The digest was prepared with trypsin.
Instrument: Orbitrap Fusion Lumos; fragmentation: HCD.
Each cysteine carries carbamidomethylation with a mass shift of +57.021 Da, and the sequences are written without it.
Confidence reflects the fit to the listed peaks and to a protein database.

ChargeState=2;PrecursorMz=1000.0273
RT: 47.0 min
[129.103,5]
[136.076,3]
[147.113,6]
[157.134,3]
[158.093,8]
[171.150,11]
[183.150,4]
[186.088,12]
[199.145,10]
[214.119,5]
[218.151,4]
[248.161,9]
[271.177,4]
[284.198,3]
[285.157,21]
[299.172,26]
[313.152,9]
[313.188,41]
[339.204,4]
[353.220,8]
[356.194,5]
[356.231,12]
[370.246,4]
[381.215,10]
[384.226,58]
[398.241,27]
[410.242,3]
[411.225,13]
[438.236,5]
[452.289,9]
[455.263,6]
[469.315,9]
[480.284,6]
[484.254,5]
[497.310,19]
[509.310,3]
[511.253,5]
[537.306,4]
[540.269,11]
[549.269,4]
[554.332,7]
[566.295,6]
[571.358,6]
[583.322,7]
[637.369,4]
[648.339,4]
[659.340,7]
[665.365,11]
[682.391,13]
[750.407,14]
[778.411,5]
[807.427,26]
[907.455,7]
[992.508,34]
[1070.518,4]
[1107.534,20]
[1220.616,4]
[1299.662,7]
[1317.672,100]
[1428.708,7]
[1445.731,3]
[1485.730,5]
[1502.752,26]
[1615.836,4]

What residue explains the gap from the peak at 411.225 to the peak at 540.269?
Here the gap is 129.044, a match for glutamate (E) with its residue mass of 129.043.

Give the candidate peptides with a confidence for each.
{"VVNALGQPIDGQGPIEYTK": "99%"}

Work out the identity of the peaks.
* 129.103 = y1-H2O+
* 136.076 = imm Y
* 147.113 = y1+
* 158.093 = int(NA-CO)
* 171.150 = a2+
* 186.088 = int(NA)
* 199.145 = b2+
* 214.119 = int(VN)
* 248.161 = y2+
* 285.157 = int(VNA)
* 299.172 = int(NAL)
* 313.188 = b3+
* 339.204 = int(QPI)
* 356.194 = int(NALG)
* 356.231 = a4+
* 384.226 = b4+
* 398.241 = int(VNAL)
* 411.225 = y3+
* 469.315 = a5+
* 480.284 = b5-NH3+
* 497.310 = b5+
* 511.253 = int(PIDGQ)
* 537.306 = b6-NH3+
* 540.269 = y4+
* 554.332 = b6+
* 659.340 = y12++
* 665.365 = b7-NH3+
* 682.391 = b7+
* 750.407 = y6+
* 807.427 = y7+
* 992.508 = y9+
* 1107.534 = y10+
* 1220.616 = y11+
* 1299.662 = y12-H2O+
* 1317.672 = y12+
* 1428.708 = y13-NH3+
* 1445.731 = y13+
* 1485.730 = y14-NH3+
* 1502.752 = y14+
* 1615.836 = y15+

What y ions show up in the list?
y1, y2, y3, y4, y6, y7, y9, y10, y11, y12, y13, y14 and y15.

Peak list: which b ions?
b2, b3, b4, b5, b6 and b7.

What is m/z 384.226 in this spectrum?
You are looking at b4+ at m/z 384.226, which corresponds to the first 4 residues (VVNA), charge 1+.

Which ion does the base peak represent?
The ion y12+ gives the peak at m/z 1317.672; it corresponds to the last 12 residues (PIDGQGPIEYTK), charge 1+.